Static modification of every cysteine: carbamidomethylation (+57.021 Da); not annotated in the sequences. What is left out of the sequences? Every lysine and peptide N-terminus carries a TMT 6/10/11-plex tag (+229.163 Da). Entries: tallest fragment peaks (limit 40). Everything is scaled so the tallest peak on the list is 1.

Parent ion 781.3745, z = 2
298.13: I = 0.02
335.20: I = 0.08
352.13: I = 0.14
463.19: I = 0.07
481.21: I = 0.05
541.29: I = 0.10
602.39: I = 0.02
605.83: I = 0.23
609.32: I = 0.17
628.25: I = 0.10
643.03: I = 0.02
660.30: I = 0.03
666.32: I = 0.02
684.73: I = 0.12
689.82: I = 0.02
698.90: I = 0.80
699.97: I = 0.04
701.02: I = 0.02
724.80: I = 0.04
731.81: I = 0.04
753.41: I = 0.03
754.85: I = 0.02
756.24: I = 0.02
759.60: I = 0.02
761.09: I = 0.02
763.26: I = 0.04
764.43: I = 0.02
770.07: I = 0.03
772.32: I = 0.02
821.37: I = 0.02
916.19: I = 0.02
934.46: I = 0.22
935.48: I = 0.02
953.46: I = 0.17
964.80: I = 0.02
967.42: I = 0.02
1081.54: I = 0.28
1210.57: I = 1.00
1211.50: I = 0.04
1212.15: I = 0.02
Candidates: {"SEYPDLFEWF": "99%"}
Modified residues: only the fixed ones
Monoisotopic mass: 1560.7340 Da
Precursor mass error: +0.3 ppm
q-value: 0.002
Taxon: Homo sapiens
Observed mass: 1560.734 Da
Identified fragments: 335.20 (y2-NH3), 352.13 (y2), 463.19 (y3-H2O), 481.21 (y3), 609.32 (b3), 628.25 (y4), 772.32 (p-H2O^2), 821.37 (b5), 934.46 (b6), 953.46 (y7), 1081.54 (b7), 1210.57 (b8), 1211.50 (b8 13C)

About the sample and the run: The sample was prepared from Homo sapiens. Conditions of this sample: fraction: 5. Digest: trypsin. The spectra come from Orbitrap Fusion Lumos, and fragmentation was by CID. The fragment scans are low resolution (about ±0.5 m/z).